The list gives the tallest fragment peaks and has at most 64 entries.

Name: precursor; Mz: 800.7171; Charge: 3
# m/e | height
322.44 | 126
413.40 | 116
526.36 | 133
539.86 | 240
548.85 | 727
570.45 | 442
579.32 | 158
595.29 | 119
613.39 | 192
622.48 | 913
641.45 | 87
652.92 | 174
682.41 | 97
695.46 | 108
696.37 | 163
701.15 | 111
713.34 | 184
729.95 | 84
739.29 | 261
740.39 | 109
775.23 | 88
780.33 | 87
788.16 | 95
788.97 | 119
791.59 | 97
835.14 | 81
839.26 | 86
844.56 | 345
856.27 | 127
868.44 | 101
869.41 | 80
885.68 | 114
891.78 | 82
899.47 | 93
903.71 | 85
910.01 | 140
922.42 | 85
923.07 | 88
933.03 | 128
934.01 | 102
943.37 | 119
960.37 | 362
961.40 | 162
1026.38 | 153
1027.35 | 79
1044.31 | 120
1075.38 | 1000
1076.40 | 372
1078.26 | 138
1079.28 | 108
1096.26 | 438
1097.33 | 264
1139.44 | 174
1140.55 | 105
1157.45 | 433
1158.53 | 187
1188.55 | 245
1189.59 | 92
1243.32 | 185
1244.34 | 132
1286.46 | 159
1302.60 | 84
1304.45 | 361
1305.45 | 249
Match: LGSENLVTETIFPMEGSGTDFR (0.90)
Mods: none
Chemical formula: C104H162N26O37S
Error: -0.8 ppm
Bond coverage: 8 of 21
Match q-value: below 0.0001
Protein's organism: Bemisia tabaci
Precursor neutral mass: 2399.129 Da
Order not shown by the fragments: L1-V7, T8-E9, M14-E15, G16-S17, G18-R22
What each peak is: y10++ = 548.85, b11-H2O++ = 570.45, b11++ = 579.32, y5 = 595.29, y11++ = 622.48, b12++ = 652.92, b13++ = 701.15, b7 = 713.34, y7 = 739.29, y7 isotope = 740.39, y15++ = 844.56, b9 = 943.37, b10-H2O = 1026.38, b10 = 1044.31, y10-H2O = 1078.26, y10-H2O isotope = 1079.28, y10 = 1096.26, y10 isotope = 1097.33, b11-H2O = 1139.44, b11-H2O isotope = 1140.55, b11 = 1157.45, b11 isotope = 1158.53, y11 = 1243.32, y11 isotope = 1244.34, b12 = 1304.45, b12 isotope = 1305.45

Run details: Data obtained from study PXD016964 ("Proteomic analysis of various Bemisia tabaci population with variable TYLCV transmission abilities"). Species: Bemisia tabaci. The digesting enzyme was trypsin. MS instrument: LTQ Orbitrap Velos. Fragments were measured at unit resolution, so match them within 0.5 m/z.